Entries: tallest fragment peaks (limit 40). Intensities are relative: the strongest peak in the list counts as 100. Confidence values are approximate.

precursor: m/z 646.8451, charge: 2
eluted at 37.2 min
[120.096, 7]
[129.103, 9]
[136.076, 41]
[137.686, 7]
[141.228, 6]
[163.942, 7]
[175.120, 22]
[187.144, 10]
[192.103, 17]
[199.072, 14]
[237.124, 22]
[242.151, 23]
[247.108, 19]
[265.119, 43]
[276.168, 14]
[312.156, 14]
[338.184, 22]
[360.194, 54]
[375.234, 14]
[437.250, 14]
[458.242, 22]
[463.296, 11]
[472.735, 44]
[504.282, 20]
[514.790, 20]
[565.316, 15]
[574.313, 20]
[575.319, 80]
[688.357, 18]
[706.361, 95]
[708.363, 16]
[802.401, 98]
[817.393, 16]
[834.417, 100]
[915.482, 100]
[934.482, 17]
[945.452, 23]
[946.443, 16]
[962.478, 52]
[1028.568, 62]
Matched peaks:
175.120 → y1
338.184 → y2
437.250 → y3
574.313 → y4
688.357 → y5
802.401 → y6
915.482 → y7
458.242 → y7 2+
1028.568 → y8
514.790 → y8 2+
565.316 → y9 2+
265.119 → b2
247.108 → b2-H2O
360.194 → b3-H2O
237.124 → a2
136.076 → imm Y
Peptide call: YTILNNHVYR
Match confidence: 99%
Mods: none
Elemental formula: C59H89N17O16
Taxon: Homo sapiens

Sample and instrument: Source species: Homo sapiens. Fragmentation by HCD.